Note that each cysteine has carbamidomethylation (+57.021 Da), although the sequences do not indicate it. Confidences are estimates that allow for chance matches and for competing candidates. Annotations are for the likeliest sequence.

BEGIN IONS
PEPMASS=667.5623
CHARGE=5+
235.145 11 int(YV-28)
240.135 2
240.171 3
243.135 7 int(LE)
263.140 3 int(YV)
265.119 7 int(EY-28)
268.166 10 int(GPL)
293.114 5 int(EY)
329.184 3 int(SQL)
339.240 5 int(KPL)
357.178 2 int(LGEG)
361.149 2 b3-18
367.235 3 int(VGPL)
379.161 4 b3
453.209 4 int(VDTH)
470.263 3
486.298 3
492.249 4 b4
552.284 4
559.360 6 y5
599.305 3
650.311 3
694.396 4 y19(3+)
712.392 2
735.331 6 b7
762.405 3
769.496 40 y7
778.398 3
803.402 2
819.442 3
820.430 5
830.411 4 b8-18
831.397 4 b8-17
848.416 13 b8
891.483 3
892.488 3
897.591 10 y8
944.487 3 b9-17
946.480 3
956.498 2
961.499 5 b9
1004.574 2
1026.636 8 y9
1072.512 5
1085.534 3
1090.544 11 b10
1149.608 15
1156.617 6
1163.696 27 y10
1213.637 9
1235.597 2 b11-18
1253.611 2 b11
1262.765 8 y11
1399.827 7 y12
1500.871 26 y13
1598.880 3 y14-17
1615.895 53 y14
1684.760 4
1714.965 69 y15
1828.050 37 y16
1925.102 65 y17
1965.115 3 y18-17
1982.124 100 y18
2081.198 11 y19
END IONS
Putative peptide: YSQLGEGLLEYVGPLVDTHVHEKPLSIALR, 0.99
Modifications: none
Chemical formula: C152H241N39O45
Error: -0.5 ppm
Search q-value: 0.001
Protein: DNA-directed RNA polymerase subunit omega (rpoZ, A0ABY3ZAS0)
Position in protein: 44-73
Neutral mass: 3332.775 Da
Peptide ends: one end was not made by the enzyme

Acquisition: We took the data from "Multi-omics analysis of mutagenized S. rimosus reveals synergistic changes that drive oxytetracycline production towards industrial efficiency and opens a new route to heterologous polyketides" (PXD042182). Taxonomy: Streptomyces rimosus subsp. rimosus. Experimental condition: material: cells. Peptides were produced with trypsin as the protease. The instrument was Q Exactive HF. Fragment m/z values are singly charged equivalents where a charge could be assigned, and as recorded otherwise.